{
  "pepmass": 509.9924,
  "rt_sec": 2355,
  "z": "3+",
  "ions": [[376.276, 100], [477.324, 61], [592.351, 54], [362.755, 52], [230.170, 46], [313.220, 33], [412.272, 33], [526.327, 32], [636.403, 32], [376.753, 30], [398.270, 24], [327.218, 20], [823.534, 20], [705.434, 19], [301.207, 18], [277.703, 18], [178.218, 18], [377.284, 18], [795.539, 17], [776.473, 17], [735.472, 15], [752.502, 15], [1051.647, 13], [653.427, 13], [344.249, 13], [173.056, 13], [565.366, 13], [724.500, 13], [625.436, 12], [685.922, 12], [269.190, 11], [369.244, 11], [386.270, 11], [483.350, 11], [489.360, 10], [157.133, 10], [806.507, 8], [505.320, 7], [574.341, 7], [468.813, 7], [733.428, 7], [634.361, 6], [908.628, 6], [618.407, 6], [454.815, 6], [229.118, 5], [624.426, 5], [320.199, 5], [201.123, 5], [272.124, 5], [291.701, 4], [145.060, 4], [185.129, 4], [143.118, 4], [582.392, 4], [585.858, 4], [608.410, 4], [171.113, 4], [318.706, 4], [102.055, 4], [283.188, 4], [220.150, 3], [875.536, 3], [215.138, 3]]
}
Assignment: [TMT6plex]-RPVAVALDTK[TMT6plex]
Match probability: 99%
Mods: a TMT 6/10/11-plex tag on the N-terminus and a TMT 6/10/11-plex tag on K10
Molecular formula: C63[13C]8H124N16[15N]2O18
Mass error: +0.2 ppm
Intensity explained: 66%
Backbone bonds with an ion: 8 of 9
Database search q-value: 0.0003
Peaks accounted for: 143.118 is VA-CO internal | 157.133 is AL-CO internal | 171.113 is VA internal | 185.129 is AL internal | 201.123 is LD-CO internal | 229.118 is LD internal | 230.170 is intact tag | 283.188 is b3-NH3 2+ | 291.701 is b3 2+ | 318.706 is b4-NH3 2+ | 327.218 is b4 2+ | 376.276 is y1 | 376.753 is b5 2+ | 386.270 is b1 | 412.272 is b6 2+ | 468.813 is b7 2+ | 477.324 is y2 | 526.327 is b8 2+ | 565.366 is b3-NH3 | 574.341 is y3-H2O | 582.392 is b3 | 592.351 is y3 | 625.436 is a4 | 636.403 is b4-NH3 | 653.427 is b4 | 705.434 is y4 | 724.500 is a5 | 735.472 is b5-NH3 | 752.502 is b5 | 776.473 is y5 | 795.539 is a6 | 806.507 is b6-NH3 | 823.534 is b6 | 875.536 is y6 | 1051.647 is b8

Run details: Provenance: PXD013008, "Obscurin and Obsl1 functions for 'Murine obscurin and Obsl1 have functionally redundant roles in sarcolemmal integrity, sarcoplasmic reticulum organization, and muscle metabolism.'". Biological source: Mus musculus. The sample: run type: fraction series; material: tibialis anterior muscle. Digested with trypsin. The instrument was LTQ Orbitrap Elite, and the fragmentation method was HCD.